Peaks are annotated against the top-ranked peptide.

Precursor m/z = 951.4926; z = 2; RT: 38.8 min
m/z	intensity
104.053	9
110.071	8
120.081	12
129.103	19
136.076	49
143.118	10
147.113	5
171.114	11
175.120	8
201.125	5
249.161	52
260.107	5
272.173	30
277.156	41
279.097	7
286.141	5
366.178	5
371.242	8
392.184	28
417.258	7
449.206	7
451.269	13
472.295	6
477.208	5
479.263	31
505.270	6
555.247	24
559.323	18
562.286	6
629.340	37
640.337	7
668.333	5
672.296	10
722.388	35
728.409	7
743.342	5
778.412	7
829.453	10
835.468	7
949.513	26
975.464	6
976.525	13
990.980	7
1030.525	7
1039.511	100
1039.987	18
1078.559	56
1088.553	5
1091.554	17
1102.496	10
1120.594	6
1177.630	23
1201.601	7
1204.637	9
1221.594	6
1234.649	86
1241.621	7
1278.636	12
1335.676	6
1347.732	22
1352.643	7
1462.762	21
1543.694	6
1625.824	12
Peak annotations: 136.08 -> Imm-Y | 175.12 -> y1 | 201.13 -> internal TV | 249.16 -> a2 | 272.17 -> y2 | 277.16 -> b2 | 279.10 -> internal YD | 286.14 -> internal DLG | 371.24 -> y3 | 392.18 -> internal LYD | 449.21 -> internal YDLG | 472.30 -> y4 | 505.27 -> internal LYDL | 555.25 -> b4 | 559.32 -> y5 | 640.34 -> a5 | 668.33 -> b5 | 722.39 -> y6 | 835.47 -> y7 | 949.51 -> y8 | 1078.56 -> y9 | 1177.63 -> y10 | 1234.65 -> y11 | 1347.73 -> y12 | 1462.76 -> y13 | 1625.82 -> y14
Sequence: YLYDLGVENIYSTVPR
Certainty: confident
Could also be: none in contention
Mods: none
Formula: C88H132N20O27
Theoretical neutral mass: 1900.9571 Da
Error: +7.1 ppm
Share of listed intensity explained: 56%
Bonds covered: 14 of 15
From protein: Conserved hypothetical archaeal protein (MMP0409, Q6M062)
Residues: 313-328
Organism: Methanococcus maripaludis
Measured neutral mass: 1900.971 Da
Probably mixed in: AVEPGPGGLPPFTNDAMIDFTVPDNRK [z=3] - 147.11 -> y1 | 171.11 -> b2 | 417.26 -> y3 | 629.34 -> y5 | 728.41 -> y6 | 778.41 -> b9 | 829.45 -> y7 | 976.53 -> y8 | 1091.55 -> y9 | 1204.64 -> y10 | 1335.68 -> y11

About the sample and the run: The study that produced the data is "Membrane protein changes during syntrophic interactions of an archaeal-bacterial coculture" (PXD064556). Species listed for the study: Nitratidesulfovibrio vulgaris str. Hildenborough and Methanococcus maripaludis S2. Conditions of this sample: material: whole cells; medium: CCMA medium, anaerobic, 37 °C; time: stationary phase. Cleavage enzyme: trypsin. Data were collected with HCD fragmentation on Orbitrap Exploris 480.